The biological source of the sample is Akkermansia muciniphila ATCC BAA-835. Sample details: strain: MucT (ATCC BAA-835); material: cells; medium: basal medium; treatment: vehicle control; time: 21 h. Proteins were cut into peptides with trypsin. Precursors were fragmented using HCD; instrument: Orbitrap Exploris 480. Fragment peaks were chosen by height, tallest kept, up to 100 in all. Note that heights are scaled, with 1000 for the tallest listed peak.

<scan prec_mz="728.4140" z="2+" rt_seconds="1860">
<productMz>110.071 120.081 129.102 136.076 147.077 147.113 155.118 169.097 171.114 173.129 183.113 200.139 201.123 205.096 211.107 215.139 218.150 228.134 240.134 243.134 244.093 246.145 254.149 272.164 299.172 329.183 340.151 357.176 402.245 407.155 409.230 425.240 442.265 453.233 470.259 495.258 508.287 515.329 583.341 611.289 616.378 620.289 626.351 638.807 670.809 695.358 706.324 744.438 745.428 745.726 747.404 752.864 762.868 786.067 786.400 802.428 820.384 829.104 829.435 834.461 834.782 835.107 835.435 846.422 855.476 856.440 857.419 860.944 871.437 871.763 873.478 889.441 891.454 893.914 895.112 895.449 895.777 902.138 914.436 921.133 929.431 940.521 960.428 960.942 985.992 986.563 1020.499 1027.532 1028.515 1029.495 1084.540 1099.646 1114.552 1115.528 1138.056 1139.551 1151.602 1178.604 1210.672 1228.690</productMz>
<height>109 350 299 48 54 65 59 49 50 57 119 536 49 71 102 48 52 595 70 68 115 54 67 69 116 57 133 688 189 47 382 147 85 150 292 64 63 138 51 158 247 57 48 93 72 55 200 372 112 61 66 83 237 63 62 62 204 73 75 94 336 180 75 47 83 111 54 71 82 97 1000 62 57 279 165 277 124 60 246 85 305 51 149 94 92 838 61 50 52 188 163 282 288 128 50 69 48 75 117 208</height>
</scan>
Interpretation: LNELIEQTIRVQ (0.99)
PTMs: none; Theoretical neutral mass: 1454.8093 Da; Bonds covered: 10 of 11; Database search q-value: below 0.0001; Protein match: Thioredoxin domain (Amuc_1967, B2UNR4); Position in protein: 158-169; Species: Akkermansia muciniphila; Order not shown by the fragments: L1-N2
Fragment assignments:
y1: 147.077
a2: 200.139
b2-NH3: 211.107
int(TI): 215.139
b2: 228.134
int(EL): 243.134
int(NE): 244.093
y2: 246.145
a3: 329.183
b3-NH3: 340.151
b3: 357.176
y3: 402.245
a4: 442.265
b4-NH3: 453.233
b4: 470.259
y4: 515.329
b5: 583.341
y5: 616.378
b6-NH3: 695.358
y6: 744.438
y7: 873.478
y8: 986.563
y9: 1099.646
b10: 1210.672
y10: 1228.690
Further peaks fit a co-eluting peptide: NLAAGQKGLSIAFDLATHRGYDSDHPR/4 at m/z 728.37, with b3 299.172, y3 409.230, y5 611.289, b10 940.521